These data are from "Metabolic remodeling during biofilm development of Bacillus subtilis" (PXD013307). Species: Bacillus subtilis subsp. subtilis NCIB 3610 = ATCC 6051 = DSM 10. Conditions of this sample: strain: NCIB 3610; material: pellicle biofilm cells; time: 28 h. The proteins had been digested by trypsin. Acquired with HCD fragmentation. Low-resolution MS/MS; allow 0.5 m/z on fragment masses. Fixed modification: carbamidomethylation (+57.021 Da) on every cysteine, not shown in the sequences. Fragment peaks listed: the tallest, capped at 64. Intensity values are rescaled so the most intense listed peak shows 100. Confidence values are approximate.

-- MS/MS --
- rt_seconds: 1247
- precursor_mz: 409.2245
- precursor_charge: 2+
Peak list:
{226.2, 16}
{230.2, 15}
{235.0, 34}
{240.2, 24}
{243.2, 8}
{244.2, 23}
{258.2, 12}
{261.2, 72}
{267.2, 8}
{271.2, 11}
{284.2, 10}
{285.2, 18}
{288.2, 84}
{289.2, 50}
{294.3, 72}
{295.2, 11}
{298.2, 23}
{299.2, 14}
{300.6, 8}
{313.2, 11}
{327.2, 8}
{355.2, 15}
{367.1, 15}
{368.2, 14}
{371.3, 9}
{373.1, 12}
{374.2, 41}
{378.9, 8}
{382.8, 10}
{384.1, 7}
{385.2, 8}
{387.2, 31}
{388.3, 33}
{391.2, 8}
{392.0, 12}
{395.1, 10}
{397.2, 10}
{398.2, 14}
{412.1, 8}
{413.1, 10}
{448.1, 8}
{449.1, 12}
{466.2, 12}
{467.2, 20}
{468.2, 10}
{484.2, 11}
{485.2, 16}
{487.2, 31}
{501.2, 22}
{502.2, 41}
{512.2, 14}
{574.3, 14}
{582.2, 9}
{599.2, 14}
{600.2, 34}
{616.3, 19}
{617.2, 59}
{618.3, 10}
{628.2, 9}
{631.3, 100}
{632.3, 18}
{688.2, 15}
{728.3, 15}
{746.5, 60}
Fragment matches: y2 +NK 261.2, y3 +I 374.2, y4 +L 487.2, y5 +S 574.3, y6 +G 631.3, y7 +D 746.5, y2-18 243.2, b3-18 226.2, b4-18 313.2, y6 isotope 632.3
ID: ADGSLINK, probability 0.99
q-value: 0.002; Protein match: Uncharacterized protein YqeY (yqeY, P54464); Protein's organism: Bacillus subtilis; Observed mass: 816.434 Da